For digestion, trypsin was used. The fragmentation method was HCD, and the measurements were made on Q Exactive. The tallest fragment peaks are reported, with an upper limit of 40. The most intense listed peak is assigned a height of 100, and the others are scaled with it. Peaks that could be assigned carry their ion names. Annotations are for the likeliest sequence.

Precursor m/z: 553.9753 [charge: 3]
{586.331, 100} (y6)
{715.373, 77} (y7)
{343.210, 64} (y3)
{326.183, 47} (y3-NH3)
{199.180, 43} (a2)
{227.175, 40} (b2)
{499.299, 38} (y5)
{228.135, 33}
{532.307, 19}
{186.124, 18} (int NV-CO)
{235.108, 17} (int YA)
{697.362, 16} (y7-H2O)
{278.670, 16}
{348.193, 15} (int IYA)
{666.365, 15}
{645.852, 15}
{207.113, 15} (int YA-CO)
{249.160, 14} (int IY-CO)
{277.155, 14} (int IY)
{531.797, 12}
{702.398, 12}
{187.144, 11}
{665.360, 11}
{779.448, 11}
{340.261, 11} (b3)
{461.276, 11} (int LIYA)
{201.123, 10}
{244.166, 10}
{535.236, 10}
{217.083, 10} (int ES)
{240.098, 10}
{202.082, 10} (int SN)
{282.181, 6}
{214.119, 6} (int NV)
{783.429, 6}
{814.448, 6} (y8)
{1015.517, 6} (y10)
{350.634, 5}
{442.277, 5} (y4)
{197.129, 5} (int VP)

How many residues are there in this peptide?
Residue count: 16.

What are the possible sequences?
LLIYAASNVESGVPAR, near certain, 99%

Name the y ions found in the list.
y3, y4, y5, y6, y7, y8 and y10.